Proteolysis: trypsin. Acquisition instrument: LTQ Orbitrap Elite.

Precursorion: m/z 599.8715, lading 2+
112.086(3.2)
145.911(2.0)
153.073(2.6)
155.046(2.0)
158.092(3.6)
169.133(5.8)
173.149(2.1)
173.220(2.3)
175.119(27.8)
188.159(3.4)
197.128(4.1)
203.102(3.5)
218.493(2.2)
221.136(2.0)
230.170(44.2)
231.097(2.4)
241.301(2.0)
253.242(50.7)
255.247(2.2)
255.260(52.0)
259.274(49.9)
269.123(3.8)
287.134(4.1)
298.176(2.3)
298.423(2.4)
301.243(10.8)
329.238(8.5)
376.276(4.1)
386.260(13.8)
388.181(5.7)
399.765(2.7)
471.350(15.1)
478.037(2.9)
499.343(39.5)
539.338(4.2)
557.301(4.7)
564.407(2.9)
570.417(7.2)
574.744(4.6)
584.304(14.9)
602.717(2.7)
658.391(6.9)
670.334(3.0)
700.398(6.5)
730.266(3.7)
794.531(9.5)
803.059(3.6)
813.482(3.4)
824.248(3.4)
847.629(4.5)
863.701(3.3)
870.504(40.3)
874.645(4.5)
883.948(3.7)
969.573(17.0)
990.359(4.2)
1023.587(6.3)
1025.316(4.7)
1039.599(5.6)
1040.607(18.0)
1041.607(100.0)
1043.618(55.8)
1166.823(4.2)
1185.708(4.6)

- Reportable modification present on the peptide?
  Yes. Mods: a TMT 6/10/11-plex tag on the N-terminus.

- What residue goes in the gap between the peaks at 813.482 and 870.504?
  The spacing of 57.022 matches glycine (G), whose residue mass is 57.021.

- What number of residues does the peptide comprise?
  The peptide is 9 residues long.

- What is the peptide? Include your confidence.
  {"[TMT6plex]-VGLVPVTER": "near certain, 98%"}

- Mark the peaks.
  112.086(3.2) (imm. R-NH3)
145.911(2.0) (?)
153.073(2.6) (?)
155.046(2.0) (?)
158.092(3.6) (y1-NH3)
169.133(5.8) (?)
173.149(2.1) (?)
173.220(2.3) (?)
175.119(27.8) (y1)
188.159(3.4) (?)
197.128(4.1) (?)
203.102(3.5) (?)
218.493(2.2) (?)
221.136(2.0) (?)
230.170(44.2) (whole tag)
231.097(2.4) (?)
241.301(2.0) (?)
253.242(50.7) (?)
255.247(2.2) (?)
255.260(52.0) (?)
259.274(49.9) (?)
269.123(3.8) (?)
287.134(4.1) (y2-NH3)
298.176(2.3) (int. PVT)
298.423(2.4) (?)
301.243(10.8) (a1)
329.238(8.5) (b1)
376.276(4.1) (?)
386.260(13.8) (b2)
388.181(5.7) (y3-NH3)
399.765(2.7) (?)
471.350(15.1) (a3)
478.037(2.9) (?)
499.343(39.5) (b3)
539.338(4.2) (?)
557.301(4.7) (?)
564.407(2.9) (?)
570.417(7.2) (?)
574.744(4.6) (?)
584.304(14.9) (y5-NH3)
602.717(2.7) (?)
658.391(6.9) (?)
670.334(3.0) (?)
700.398(6.5) (y6)
730.266(3.7) (?)
794.531(9.5) (b6)
803.059(3.6) (?)
813.482(3.4) (y7)
824.248(3.4) (?)
847.629(4.5) (?)
863.701(3.3) (?)
870.504(40.3) (y8)
874.645(4.5) (?)
883.948(3.7) (?)
969.573(17.0) (?)
990.359(4.2) (?)
1023.587(6.3) (?)
1025.316(4.7) (?)
1039.599(5.6) (?)
1040.607(18.0) (?)
1041.607(100.0) (?)
1043.618(55.8) (?)
1166.823(4.2) (?)
1185.708(4.6) (?)

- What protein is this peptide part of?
  Protein TBATA (MGAL_10B048686, A0A8B6BVV3), residues 151 to 159.